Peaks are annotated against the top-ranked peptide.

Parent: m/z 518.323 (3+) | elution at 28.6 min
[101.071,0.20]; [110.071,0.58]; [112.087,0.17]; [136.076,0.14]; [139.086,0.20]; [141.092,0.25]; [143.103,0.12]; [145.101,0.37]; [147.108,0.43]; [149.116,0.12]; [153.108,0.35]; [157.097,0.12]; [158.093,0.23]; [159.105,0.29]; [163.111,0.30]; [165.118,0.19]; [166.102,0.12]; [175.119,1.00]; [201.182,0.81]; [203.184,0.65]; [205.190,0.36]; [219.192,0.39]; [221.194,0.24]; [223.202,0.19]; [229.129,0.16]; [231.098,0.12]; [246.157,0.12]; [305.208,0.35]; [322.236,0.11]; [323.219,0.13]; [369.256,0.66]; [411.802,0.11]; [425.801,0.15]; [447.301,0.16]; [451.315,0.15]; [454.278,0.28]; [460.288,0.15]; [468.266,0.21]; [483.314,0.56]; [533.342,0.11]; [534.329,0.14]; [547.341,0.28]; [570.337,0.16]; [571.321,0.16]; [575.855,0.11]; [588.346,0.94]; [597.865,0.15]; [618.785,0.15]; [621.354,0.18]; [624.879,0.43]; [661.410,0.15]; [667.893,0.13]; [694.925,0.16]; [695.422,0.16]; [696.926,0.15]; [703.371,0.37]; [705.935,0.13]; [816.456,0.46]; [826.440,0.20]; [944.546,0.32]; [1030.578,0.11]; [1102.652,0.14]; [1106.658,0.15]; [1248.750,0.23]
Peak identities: y1 (175.12); y2 (246.16); y4 (460.29); y5 (588.35); y6 (703.37); y7 (816.46); b1^2 (369.26); b2^2 (425.80); b3^2 (483.31); b4^2 (547.34); b5^2 (597.87); y1-NH3 (158.09); y2-NH3 (229.13); y5-H2O (570.34); y5-NH3 (571.32); imm. Q (101.07); imm. R-NH3 (112.09)
Proposed sequence: (+304.21)-K(+304.21)LDQTIAR [near certain, 99%]
Theoretical neutral mass: 1551.9558 Da
Matched intensity: 35%
From protein: SWI/SNF related BAF chromatin remodeling complex subunit D2 (SMARCD2, A0A8C2RWL9)
Organism: Capra hircus
Residues the ladder does not order: none

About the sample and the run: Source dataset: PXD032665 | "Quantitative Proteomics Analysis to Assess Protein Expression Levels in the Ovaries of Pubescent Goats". The sample material stems from Capra hircus. The sample: strain: Anhui white goat; material: ovary; itraq mix: prepubertal and pubertal ovaries. Digest: trypsin. The instrument was Q Exactive HF.